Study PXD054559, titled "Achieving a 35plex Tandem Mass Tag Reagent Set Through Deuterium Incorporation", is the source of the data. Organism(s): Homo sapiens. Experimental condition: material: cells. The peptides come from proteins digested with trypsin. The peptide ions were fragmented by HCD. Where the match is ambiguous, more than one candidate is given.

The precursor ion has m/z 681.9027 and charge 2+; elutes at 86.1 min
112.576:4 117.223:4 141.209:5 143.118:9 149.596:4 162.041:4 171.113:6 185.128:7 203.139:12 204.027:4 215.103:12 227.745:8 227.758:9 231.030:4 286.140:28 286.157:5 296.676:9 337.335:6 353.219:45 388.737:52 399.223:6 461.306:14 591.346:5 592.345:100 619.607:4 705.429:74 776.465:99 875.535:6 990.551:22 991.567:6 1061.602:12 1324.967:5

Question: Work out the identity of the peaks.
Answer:
mz,ion
143.118,internal AV-28
171.113,internal AV
185.128,y2-18
203.139,y2
215.103,internal VD
286.140,internal AVD
399.223,internal LAVD
461.306,b2
592.345,b3
705.429,b4
776.465,b5
875.535,b6
1061.602,b8

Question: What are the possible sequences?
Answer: (+304.21)-GVMLAVDAVIA
Chance of being right: 0.99

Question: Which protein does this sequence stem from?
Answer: 60 kDa heat shock protein, mitochondrial (HSPD1, P10809), residues 143 to 153.

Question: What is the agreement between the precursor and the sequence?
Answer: The calculated m/z comes out at 681.9029, for an error of -0.3 ppm.

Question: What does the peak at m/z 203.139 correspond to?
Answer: The signal at m/z 203.139 is annotated y2: the last 2 residues (IA), charge 1+.